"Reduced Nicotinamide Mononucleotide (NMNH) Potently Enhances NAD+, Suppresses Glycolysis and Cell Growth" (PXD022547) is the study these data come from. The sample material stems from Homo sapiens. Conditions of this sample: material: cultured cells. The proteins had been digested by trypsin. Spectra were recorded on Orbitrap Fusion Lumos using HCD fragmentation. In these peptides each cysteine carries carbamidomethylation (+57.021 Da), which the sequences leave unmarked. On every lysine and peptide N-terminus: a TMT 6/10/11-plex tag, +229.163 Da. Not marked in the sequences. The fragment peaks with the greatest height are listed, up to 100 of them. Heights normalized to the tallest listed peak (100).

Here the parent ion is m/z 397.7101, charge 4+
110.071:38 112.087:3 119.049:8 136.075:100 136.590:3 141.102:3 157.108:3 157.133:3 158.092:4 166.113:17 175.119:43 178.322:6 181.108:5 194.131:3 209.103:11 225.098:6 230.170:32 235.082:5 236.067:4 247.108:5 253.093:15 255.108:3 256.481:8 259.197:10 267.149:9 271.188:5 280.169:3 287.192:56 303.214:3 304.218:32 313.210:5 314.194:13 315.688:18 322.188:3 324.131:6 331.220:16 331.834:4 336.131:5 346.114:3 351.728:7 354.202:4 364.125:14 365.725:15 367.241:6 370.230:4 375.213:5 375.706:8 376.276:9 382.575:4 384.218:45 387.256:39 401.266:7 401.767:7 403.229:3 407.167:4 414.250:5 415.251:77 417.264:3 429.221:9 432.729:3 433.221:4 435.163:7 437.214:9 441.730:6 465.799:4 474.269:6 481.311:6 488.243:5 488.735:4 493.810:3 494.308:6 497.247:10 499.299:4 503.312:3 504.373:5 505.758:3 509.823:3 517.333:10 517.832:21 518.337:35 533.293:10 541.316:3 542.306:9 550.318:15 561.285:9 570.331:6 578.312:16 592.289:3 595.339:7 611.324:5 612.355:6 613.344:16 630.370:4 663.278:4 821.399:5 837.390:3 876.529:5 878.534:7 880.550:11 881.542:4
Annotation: y1 = 175.119; y2 = 331.220; y2^2 = 166.113; y4^2 = 280.169; y5 = 630.370; y5^2 = 315.688; y6^2 = 384.218; y6^3 = 256.481; y7^2 = 441.730; y8^2 = 505.758; b1 = 287.192; b2 = 415.251; b3 = 578.312; b5 = 821.399; y1-18 = 157.108; y1-17 = 158.092; y2-18 = 313.210; y2-17 = 314.194; y3-17 = 429.221; y4-18 = 541.316; y4-17 = 542.306; y5-18 = 612.355; y5-17 = 613.344; y6-18^2 = 375.213; y6-17^2 = 375.706; y7-18^2 = 432.729; y7-17^2 = 433.221; y8-17^2 = 497.247; b3-17 = 561.285; a1 = 259.197; a2 = 387.256; a3 = 550.318; int(HA-28) = 181.108; int(HA) = 209.103; int(DH-28) = 225.098; int(DH) = 253.093; int(HAI) = 322.188; int(DHA) = 324.131; int(DHAI) = 437.214; immonium H = 110.071; immonium R-17 = 112.087; immonium Y = 136.075; intact tag = 230.170
Call: GQYQDHAIDRR
Posterior probability: 0.99
Mods: only the fixed ones | Elemental formula: C64[13C]4H107N22[15N]O21 | Monoisotopic mass: 1586.8116 Da | Precursor error: -0.2 ppm | Explained intensity: 65% | Backbone bonds with an ion: 9 of 10 | Source protein: Scaffold attachment factor B2 (SAFB2, Q14151) | Residues: 774-784 | Observed mass: 1586.811 Da